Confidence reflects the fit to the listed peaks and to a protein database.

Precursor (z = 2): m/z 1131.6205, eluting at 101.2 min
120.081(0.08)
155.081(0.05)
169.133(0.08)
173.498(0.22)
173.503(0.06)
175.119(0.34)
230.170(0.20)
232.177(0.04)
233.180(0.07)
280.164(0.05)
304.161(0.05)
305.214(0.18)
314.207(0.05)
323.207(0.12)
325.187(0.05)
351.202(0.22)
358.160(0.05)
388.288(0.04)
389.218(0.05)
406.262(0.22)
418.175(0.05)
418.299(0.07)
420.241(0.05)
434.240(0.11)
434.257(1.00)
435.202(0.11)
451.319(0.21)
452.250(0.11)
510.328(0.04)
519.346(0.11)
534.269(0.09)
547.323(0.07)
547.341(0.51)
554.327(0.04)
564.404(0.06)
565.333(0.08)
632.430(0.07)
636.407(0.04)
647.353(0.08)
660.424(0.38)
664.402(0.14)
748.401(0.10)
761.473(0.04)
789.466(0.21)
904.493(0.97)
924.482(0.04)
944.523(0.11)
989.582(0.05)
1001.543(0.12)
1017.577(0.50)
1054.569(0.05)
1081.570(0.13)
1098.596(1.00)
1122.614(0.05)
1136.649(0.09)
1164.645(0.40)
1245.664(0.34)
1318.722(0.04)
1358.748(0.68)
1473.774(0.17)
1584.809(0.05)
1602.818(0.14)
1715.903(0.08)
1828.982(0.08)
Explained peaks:
175.12 → y1 +R
304.16 → y2 +E
435.20 → y3 +M
534.27 → y4 +V
647.35 → y5 +L
748.40 → y6 +T
944.52 → y8 +PV
1001.54 → y9 +G
1098.60 → y10 +P
1245.66 → y11 +F
1358.75 → y12 +L
1473.77 → y13 +D
1602.82 → y14 +E
1715.90 → y15 +L
1828.98 → y16 +L
434.26 → b1 +(+304.21)-E
547.34 → b2 +L
660.42 → b3 +L
789.47 → b4 +E
904.49 → b5 +D
1017.58 → b6 +L
1164.65 → b7 +F
1318.72 → b9 +PG
418.18 → y3-NH3
1081.57 → y10-NH3
1584.81 → y14-H2O
406.26 → a1
519.35 → a2
632.43 → a3
761.47 → a4
989.58 → a6
1136.65 → a7
1122.61 → precursor-H2O(2+)
155.08 → int PG
314.21 → int VTL
351.20 → int PGPV
358.16 → int LED
452.25 → int PGPVT
510.33 → int PVTLV
565.33 → int PGPVTL
120.08 → imm F
305.21 → tag ion
Possible peptides:
1) (+304.21)-ELLEDLFPGPVTLVMER 99%
Mods: a TMTpro tag on the N-terminus
Calculated mass: 2261.2302 Da
Mass error: -1.7 ppm
Intensity explained: 83%
Cleavages seen: 15 of 16

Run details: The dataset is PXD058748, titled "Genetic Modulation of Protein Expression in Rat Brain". The specimen is from Rattus norvegicus. The sample: material: whole brain. Enzyme: trypsin. Acquisition details: instrument Orbitrap Fusion, fragmentation HCD.